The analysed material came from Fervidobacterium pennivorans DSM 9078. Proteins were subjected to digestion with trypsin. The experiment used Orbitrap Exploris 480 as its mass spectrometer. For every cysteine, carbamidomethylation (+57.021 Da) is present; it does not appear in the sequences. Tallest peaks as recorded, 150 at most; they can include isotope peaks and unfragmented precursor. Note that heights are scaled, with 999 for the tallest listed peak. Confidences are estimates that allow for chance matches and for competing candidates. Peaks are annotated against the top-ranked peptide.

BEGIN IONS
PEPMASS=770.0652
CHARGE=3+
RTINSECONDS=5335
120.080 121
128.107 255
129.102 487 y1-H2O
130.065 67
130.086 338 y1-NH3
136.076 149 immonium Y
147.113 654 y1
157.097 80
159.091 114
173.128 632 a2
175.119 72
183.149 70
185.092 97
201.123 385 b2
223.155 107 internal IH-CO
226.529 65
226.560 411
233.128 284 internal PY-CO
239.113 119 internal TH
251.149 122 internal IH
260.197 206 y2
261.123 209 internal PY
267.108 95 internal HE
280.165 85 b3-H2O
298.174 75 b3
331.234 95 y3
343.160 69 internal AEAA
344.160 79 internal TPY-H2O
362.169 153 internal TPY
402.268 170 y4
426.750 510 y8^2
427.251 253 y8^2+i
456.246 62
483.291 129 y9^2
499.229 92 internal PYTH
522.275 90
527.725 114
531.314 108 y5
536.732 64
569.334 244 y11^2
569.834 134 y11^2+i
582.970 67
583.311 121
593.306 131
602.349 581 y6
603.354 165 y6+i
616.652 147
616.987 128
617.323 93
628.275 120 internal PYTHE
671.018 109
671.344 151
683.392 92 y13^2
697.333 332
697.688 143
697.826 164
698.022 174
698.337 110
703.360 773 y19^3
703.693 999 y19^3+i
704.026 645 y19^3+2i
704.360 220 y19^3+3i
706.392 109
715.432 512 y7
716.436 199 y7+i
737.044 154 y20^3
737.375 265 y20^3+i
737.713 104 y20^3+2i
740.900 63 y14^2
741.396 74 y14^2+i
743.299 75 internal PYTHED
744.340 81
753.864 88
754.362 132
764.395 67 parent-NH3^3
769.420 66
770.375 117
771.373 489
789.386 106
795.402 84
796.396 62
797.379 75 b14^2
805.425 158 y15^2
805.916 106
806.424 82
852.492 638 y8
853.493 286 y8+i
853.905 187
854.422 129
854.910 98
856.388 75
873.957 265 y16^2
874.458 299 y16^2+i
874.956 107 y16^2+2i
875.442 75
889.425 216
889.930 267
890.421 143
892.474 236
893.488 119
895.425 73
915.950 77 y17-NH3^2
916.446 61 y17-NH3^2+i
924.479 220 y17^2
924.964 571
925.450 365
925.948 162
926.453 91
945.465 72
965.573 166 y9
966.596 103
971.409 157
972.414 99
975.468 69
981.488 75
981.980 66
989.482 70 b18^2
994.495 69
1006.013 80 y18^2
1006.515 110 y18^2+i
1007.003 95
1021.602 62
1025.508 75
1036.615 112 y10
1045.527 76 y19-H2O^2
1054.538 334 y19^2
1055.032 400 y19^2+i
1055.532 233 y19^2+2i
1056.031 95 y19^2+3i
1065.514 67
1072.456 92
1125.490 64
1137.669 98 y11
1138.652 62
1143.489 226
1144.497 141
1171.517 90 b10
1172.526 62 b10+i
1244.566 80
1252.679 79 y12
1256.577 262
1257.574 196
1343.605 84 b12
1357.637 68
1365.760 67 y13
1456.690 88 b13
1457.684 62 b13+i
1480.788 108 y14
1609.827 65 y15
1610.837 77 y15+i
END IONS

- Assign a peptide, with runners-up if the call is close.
  VTPYTHEDLDTAIHIAEAALK
Match confidence: 0.99